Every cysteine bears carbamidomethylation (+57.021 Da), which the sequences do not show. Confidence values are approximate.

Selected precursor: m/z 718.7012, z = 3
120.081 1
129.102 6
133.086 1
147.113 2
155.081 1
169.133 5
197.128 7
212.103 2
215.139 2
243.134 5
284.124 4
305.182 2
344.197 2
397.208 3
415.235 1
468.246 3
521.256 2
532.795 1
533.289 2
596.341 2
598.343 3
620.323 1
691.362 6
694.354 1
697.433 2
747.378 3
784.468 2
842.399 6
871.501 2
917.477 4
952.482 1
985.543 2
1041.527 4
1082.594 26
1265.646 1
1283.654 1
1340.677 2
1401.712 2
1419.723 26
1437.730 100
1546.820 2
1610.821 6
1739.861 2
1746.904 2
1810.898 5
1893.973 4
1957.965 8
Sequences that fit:
  (+26)-VAFAEPLRDPDPEVM(ox)AQVK (prob. 35%)
Neutral mass: 2153.082 Da
What each peak is: 147.113 y1, 917.477 y8, 1610.821 y14, 1739.861 y15, 1810.898 y16, 1957.965 y17, 197.128 b2, 344.197 b3, 415.235 b4, 129.102 y1-H2O, 1546.820 y14-CH4SO, 1746.904 y16-CH4SO, 1893.973 y17-CH4SO, 169.133 a2, 120.081 Imm-F

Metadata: The sample was prepared from Nicotiana benthamiana. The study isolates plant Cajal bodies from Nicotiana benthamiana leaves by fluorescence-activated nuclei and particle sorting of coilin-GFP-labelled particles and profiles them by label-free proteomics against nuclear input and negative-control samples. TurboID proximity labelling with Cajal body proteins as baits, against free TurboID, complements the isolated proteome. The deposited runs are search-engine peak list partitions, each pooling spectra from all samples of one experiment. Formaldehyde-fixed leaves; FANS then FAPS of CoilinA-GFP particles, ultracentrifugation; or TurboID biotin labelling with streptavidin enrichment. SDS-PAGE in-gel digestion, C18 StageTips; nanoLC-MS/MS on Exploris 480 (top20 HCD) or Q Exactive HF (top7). Sample details: material: leaf nuclear fractions and isolated Cajal bodies; extract: fluorescence-activated sorted nuclei and particles, crosslink reversed; method: label-free, Orbitrap Exploris 480, top20 HCD; pooled peak list. Protein cleavage by trypsin. Multiply charged fragments may be listed at their singly charged m/z, since the data were charge-deconvoluted.